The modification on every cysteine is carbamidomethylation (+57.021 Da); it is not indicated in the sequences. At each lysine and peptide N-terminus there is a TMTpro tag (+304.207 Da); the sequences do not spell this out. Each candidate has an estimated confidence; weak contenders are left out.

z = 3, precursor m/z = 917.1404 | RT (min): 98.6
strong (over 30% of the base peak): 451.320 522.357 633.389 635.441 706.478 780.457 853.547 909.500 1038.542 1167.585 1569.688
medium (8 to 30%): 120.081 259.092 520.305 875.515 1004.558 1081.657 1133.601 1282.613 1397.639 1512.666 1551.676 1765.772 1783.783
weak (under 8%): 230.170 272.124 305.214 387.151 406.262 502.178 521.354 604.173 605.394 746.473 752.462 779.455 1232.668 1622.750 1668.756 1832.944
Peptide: TNLFEEEDDDGVDLFAIAK [confident]
PTMs: only the fixed ones; Molecular formula: C110[13C]14H191N23[15N]4O42; Calculated mass: 2748.3991 Da; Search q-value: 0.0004
Ions assigned:
y1 451.32
y2 522.36
y3 635.44
y4 706.48
y5 853.55
y7 1081.66
b1 406.26
b2 520.31
b3 633.39
b4 780.46
b5 909.50
b6 1038.54
b7 1167.59
b8 1282.61
b9 1397.64
b10 1512.67
b11 1569.69
b12 1668.76
b13 1783.78
b11-H2O 1551.68
b13-H2O 1765.77
a3 605.39
a4 752.46
internal EE 259.09
internal DGV 272.12
internal DDGV 387.15
immonium F 120.08
tag ion 305.21

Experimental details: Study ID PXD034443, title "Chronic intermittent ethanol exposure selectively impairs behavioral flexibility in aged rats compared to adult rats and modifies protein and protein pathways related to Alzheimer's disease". The sample comes from Rattus norvegicus. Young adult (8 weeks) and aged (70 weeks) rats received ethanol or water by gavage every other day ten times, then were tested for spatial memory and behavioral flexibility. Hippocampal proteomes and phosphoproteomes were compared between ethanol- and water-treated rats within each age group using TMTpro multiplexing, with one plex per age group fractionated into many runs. Sample conditions: material: hippocampus; time: young adult (8 weeks old at start); tmt mix: ethanol gavage and water gavage rats; fraction: 20. The protease used was trypsin. Instrument: Q Exactive HF.